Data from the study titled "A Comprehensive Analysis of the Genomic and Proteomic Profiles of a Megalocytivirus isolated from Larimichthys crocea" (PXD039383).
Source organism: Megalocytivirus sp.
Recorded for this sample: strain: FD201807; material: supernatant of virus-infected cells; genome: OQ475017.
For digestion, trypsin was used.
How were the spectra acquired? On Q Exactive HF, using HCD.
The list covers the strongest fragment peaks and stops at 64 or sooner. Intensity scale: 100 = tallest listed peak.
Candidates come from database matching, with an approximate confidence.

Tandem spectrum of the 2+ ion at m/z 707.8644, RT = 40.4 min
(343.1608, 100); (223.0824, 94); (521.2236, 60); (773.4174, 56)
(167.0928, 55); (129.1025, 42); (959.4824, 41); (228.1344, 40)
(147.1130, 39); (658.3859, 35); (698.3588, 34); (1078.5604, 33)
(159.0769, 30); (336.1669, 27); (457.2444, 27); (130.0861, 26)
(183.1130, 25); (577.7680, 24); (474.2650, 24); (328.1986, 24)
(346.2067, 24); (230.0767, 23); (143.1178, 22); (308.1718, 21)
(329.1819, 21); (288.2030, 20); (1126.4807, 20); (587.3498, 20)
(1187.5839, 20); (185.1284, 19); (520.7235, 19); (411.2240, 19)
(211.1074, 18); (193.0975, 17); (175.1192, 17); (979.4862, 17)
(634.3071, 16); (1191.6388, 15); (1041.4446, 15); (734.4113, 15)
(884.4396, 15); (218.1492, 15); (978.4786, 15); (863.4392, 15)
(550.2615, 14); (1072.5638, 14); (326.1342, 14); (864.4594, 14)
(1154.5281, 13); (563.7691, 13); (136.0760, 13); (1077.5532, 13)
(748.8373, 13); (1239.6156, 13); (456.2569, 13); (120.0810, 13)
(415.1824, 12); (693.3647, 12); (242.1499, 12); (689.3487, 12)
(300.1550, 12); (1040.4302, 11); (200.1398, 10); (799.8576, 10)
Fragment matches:
y1 +K	147.1130
y2 +A	218.1492
y3 +Q	346.2067
y4 +Q	474.2650
y5 +L	587.3498
y6 +A	658.3859
y7 +D	773.4174
y8 +E[Carbamidomethyl]	959.4824
y9 +L	1072.5638
y10 +D	1187.5839
b2 +LN	228.1344
b3 +D	343.1608
y1-H2O	129.1025
y1-NH3	130.0861
y3-H2O	328.1986
y3-NH3	329.1819
y4-H2O	456.2569
y4-NH3	457.2444
b2-NH3	211.1074
b3-NH3	326.1342
a2	200.1398
int(DAL)	300.1550
int(DLE[Carbamidomethyl])	415.1824
Sequence: LNDLE[Carbamidomethyl]DALQQAK [0.85]
Modifications: carbamidomethylation on E5
Chemical formula: C59H99N17O23
Monoisotopic mass: 1413.7100 Da
Protein match: Keratin, type II cytoskeletal 1 (KRT1, P04264)
Protein positions: 444-455
Protein's organism: Homo sapiens
Precursor neutral mass: 1413.714 Da
Order not fixed by the main ion series: L1-N2